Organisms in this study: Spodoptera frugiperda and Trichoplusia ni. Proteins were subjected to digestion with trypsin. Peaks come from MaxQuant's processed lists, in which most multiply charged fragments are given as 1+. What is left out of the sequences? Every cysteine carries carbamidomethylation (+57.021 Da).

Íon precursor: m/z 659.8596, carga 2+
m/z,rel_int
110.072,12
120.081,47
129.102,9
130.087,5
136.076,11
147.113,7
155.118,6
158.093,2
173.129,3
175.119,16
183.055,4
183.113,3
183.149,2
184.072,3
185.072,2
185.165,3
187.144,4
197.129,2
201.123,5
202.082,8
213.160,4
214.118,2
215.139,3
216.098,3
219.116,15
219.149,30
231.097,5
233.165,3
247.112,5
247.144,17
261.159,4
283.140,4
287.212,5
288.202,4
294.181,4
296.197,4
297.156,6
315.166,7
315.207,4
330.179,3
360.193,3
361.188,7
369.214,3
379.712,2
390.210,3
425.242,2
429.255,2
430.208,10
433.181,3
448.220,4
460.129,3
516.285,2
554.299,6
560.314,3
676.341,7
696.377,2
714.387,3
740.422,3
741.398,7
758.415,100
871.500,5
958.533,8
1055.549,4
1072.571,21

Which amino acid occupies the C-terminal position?
R = arginine.

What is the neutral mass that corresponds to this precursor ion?
The value is 1317.705 Da, the product of (m/z − 1.00728) and 2.

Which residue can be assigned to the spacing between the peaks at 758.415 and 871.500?
Between the peaks lies a gap of 113.085, matching leucine or isoleucine (L/I), for which the residue mass is 113.084.

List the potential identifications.
FVNSLPTGLSQR
Confidence: 0.99

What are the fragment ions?
175.119: y1+
390.210: y3+
560.314: y5+
758.415: y7+
379.712: y7++
871.500: y8+
958.533: y9+
1072.571: y10+
247.144: b2+
361.188: b3+
448.220: b4+
158.093: y1-NH3+
1055.549: y10-NH3+
430.208: b4-H2O+
741.398: b7-H2O+
219.149: a2+
173.129: SL-CO internal
183.113: SL-H2O internal
184.072: NS-H2O internal
201.123: SL internal
202.082: NS internal
214.118: VN internal
216.098: SQ internal
297.156: NSL-H2O internal
315.166: NSL internal
369.214: LPTG internal
120.081: imm F

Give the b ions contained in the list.
b2, b3 and b4.